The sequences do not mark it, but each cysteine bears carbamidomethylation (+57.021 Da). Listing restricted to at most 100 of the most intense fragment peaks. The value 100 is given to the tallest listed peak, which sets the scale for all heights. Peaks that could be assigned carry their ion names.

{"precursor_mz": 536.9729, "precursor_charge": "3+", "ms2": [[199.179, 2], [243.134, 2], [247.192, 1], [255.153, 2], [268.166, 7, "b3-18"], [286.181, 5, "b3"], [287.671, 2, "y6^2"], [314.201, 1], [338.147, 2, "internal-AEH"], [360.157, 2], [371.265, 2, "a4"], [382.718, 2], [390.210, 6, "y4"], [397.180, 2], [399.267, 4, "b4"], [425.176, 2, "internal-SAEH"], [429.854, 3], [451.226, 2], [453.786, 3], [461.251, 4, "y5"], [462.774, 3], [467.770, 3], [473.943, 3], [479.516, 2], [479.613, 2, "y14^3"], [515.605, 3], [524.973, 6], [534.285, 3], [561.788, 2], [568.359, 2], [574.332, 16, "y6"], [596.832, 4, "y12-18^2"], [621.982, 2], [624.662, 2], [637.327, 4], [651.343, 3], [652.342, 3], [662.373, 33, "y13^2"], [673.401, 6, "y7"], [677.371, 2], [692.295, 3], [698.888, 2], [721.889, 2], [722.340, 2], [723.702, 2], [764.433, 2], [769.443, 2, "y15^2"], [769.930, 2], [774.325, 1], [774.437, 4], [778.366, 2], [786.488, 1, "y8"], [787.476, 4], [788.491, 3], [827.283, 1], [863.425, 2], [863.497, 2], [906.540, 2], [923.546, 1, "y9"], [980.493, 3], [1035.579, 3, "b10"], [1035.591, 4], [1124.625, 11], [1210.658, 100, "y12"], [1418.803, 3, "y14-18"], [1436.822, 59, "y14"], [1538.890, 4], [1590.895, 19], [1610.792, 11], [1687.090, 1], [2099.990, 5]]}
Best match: ATLLSAEHIVIATGGR - highly likely, 90%
Modifications: none
Theoretical neutral mass: 1607.8995 Da
Mass error: -1.6 ppm
Intensity explained: 62%
Cleavages seen: 10 of 15
Stretches of unproven order: S5-E7, T13-R16

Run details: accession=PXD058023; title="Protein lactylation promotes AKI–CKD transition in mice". The sample was obtained from Mus musculus. The digesting enzyme was trypsin. Measured on timsTOF Pro. Note that fragments of known charge are reported as if singly charged.